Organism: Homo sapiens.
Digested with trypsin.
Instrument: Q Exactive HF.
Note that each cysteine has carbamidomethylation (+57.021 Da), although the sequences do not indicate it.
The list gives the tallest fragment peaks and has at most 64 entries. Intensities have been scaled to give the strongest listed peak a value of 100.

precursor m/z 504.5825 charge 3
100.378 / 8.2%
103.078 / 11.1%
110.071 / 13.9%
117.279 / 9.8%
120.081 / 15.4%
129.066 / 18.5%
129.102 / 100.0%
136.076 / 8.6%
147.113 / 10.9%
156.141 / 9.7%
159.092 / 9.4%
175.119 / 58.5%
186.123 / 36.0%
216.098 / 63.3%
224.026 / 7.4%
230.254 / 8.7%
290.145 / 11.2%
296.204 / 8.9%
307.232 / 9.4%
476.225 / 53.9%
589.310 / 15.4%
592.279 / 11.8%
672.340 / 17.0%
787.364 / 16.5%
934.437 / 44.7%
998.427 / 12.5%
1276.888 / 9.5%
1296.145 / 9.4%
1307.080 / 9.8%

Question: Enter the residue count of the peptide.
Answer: Length: 12 residues.

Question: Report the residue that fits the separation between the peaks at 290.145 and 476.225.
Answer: The gap comes to 186.080. The residue that fits is tryptophan (W), residue mass 186.079.

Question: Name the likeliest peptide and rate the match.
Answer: {"TNIGKFDM[+15.9949]IWDR": "confident"}

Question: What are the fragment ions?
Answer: 120.081 [imm F], 159.092 [imm W], 175.119 [y1], 186.123 [int(GK)], 216.098 [b2], 290.145 [y2], 476.225 [y3], 589.310 [y4], 592.279 [y9^2+], 934.437 [y7-CH4SO], 998.427 [y7]

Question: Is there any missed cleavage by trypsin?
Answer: The number of missed sites is 1: after K5.

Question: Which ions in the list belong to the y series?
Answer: y1, y2, y3, y4, y7 and y9.

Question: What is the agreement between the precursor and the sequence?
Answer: We calculate m/z 504.5819, so the error is +1.2 ppm.